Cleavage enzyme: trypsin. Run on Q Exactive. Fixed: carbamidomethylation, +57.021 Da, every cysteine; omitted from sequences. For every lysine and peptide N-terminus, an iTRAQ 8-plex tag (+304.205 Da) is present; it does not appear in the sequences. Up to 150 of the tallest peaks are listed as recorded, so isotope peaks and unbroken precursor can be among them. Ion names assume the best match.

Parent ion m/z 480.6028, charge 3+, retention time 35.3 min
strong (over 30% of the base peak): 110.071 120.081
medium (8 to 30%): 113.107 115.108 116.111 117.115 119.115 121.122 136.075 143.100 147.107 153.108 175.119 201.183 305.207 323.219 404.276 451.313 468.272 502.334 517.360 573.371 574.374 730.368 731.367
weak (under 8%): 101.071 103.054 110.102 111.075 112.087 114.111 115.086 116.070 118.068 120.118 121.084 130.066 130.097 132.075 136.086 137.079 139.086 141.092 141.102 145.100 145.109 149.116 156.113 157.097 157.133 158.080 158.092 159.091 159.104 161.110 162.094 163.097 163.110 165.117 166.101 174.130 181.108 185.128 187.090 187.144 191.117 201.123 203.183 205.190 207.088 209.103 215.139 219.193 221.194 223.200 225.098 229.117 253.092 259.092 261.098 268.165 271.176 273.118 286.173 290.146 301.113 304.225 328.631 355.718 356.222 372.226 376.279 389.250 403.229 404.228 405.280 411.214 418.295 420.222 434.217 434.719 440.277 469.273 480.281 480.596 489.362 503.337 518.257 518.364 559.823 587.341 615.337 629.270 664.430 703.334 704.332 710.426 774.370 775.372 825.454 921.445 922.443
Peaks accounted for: 110.071 H immonium, 115.108 reporter ion, 175.119 y(1), 113.107 reporter ion, 119.115 reporter ion, 121.122 reporter ion, 116.111 reporter ion, 573.371 y(5), 117.115 reporter ion, 730.368 b(3), 502.334 y(4), 468.272 b(1), 136.075 Y immonium, 731.367 b(3) 13C, 574.374 y(5) 13C, 111.075 H immonium 13C, 158.092 y(1)-NH3, 253.092 internal-DH, 434.217 b(4)^2, 440.277 a(1), 187.144 internal-LT-CO, 710.426 y(6), 271.176 y(2)-NH3, 389.250 y(3), 112.087 R-NH3 immonium, 503.337 y(4) 13C, 355.718 y(6)^2, 215.139 internal-LT, 181.108 internal-HA-CO, 615.337 b(2), 209.103 internal-HA, 114.111 reporter ion, 286.173 internal-ALT, 434.719 b(4)^2 13C, 185.128 internal-AL, 157.133 internal-AL-CO, 356.222 y(6)^2 13C, 225.098 internal-DH-CO, 372.226 y(3)-NH3, 268.165 internal-ALT-H2O, 825.454 y(7), 469.273 b(1) 13C, 120.118 reporter ion, 137.079 Y immonium 13C
Suggested sequence: YFDHALTLR
Assignment confidence: 0.99
Mods: only the fixed ones | Molecular formula: C60[13C]7H102N17[15N]O17 | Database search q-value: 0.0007 | Neutral mass: 1438.787 Da | Order not shown by the fragments: T7-L8